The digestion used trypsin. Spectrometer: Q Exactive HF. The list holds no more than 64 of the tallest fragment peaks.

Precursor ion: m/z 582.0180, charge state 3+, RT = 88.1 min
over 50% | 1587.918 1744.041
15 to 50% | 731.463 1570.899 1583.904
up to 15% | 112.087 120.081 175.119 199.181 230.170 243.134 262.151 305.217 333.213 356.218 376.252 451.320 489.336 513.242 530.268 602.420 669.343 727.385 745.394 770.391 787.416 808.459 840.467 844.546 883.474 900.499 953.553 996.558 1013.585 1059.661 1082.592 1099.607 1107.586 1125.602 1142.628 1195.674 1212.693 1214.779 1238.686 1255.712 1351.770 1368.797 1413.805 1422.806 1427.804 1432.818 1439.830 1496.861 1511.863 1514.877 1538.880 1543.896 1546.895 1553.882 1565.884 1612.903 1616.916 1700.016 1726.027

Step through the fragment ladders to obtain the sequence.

The precursor at m/z 582.0180 with charge 3+ has a neutral mass of 1743.032 Da.

The y ladder begins at 19.018 (water plus a proton) and is read from the C-terminus:
y1 175.119: +156.101 = R
y2 262.151: +87.032 = S
y? 530.268: +268.117 = a gap (could be H + M, in either order)
y? 787.416: +257.148 = a gap (could be R + T, in either order)
y? 900.499: +113.083 = L/I
y? 1013.585: +113.086 = L/I
y? 1142.628: +129.043 = E
y? 1255.712: +113.084 = L/I
y? 1368.797: +113.085 = L/I
Remaining mass between the last y ion and MH+: 375.24 = A with the terminal +304.21

b ladder from the N-terminus, baseline proton = 1.007:
b1 376.252: +375.245 = A with the terminal +304.21
b2 489.336: +113.084 = L/I
b3 602.420: +113.084 = L/I
b4 731.463: +129.043 = E
b5 844.546: +113.083 = L/I
b? 1214.779: +370.233 = a gap, not read here

Result: [TMTpro]-ALLELL{257.148}{268.117}SR, incomplete where a mass is shown. L = Leu or Ile.

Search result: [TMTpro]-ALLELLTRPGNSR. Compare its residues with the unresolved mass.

TR accounts for the 257.148 gap (calc. 257.149).
PGN accounts for the 268.117 gap (calc. 268.117).
Calculated mass 1743.033 Da; observed 1743.032 Da.

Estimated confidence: near certain
Assigned peaks:
y1+: 175.119
y2+: 262.151
y5+: 530.268
y7+: 787.416
y8+: 900.499
y9+: 1013.585
y10+: 1142.628
y11+: 1255.712
y12+: 1368.797
b1+: 376.252
b2+: 489.336
b3+: 602.420
b4+: 731.463
b5+: 844.546
b8+: 1214.779
y5-NH3+: 513.242
y6-NH3+: 669.343
y7-NH3+: 770.391
y8-NH3+: 883.474
y9-NH3+: 996.558
y10-NH3+: 1125.602
y11-NH3+: 1238.686
y12-NH3+: 1351.770
p+: 1744.041
int LLE: 356.218
imm. R-NH3: 112.087
whole tag: 305.217